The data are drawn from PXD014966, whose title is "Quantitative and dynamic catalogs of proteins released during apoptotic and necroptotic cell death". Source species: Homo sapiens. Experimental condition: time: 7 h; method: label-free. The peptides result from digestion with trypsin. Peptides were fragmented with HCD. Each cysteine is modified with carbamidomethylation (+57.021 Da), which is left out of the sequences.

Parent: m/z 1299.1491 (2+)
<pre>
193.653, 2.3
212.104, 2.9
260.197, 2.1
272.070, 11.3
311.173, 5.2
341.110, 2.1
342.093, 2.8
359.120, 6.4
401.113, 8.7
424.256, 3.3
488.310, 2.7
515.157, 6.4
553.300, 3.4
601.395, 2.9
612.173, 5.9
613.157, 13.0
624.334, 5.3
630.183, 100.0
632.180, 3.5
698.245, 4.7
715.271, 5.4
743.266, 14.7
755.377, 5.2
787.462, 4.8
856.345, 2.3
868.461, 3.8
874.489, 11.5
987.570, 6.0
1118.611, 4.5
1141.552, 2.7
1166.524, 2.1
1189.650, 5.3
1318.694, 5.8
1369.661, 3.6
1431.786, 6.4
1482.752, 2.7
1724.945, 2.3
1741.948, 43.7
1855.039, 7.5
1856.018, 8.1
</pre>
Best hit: [-17.0265]-QCENDIIPNVLEAMISGELDILK (99%)
Formula: C112H185N27O39S2
Monoisotopic mass: 2596.2764 Da
Matched intensity: 88%
Bonds covered: 16 of 22
Fragment ions: 212.104 (internal PN), 260.197 (y2), 272.070 (b2), 311.173 (internal PNV), 341.110 (internal END-18), 359.120 (internal END), 401.113 (b3), 424.256 (internal IPNV), 488.310 (y4), 515.157 (b4), 553.300 (internal PNVLE), 601.395 (y5), 612.173 (b5-18), 613.157 (b5-17), 624.334 (internal PNVLEA), 630.183 (b5), 715.271 (a6), 743.266 (b6), 787.462 (y7), 856.345 (b7), 874.489 (y8), 987.570 (y9), 1118.611 (y10), 1166.524 (b10), 1189.650 (y11), 1318.694 (y12), 1431.786 (y13), 1741.948 (y16), 1855.039 (y17)